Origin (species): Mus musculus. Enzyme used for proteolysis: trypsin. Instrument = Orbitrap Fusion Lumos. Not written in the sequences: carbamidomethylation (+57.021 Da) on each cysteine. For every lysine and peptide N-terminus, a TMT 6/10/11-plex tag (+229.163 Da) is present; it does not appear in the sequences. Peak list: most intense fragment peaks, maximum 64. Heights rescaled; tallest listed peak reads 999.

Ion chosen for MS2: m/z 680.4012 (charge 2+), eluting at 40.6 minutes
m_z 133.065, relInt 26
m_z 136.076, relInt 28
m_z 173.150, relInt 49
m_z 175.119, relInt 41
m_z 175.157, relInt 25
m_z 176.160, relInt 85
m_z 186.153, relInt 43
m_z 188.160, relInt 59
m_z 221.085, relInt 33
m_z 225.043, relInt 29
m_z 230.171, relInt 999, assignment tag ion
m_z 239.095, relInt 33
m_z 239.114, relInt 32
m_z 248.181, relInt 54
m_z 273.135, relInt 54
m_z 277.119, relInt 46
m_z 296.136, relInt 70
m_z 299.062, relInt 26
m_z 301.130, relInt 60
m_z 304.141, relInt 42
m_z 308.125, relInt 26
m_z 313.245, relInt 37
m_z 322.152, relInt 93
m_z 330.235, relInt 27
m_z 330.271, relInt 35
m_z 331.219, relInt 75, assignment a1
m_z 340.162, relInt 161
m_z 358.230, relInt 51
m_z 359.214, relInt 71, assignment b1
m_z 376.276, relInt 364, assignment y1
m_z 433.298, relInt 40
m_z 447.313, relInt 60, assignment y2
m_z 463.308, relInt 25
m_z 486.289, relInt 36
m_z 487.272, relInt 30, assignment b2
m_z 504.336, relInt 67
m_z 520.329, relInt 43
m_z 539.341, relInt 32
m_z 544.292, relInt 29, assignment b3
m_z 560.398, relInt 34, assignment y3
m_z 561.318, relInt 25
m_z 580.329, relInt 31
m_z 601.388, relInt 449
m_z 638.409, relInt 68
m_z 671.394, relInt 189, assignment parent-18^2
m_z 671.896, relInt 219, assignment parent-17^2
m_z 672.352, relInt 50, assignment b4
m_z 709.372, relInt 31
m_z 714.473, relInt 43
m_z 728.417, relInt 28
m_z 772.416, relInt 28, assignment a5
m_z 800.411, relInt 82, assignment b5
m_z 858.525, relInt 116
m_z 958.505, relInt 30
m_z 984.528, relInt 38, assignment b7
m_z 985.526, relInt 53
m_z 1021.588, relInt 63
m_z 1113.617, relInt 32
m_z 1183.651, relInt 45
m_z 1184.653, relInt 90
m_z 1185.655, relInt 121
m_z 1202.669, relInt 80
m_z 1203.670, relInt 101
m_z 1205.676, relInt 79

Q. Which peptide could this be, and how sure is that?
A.
1. EQGQQLAK	highly likely

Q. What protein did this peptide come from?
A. Ras-related protein Rab-15 (Rab15, Q8K386), residues 134 to 141.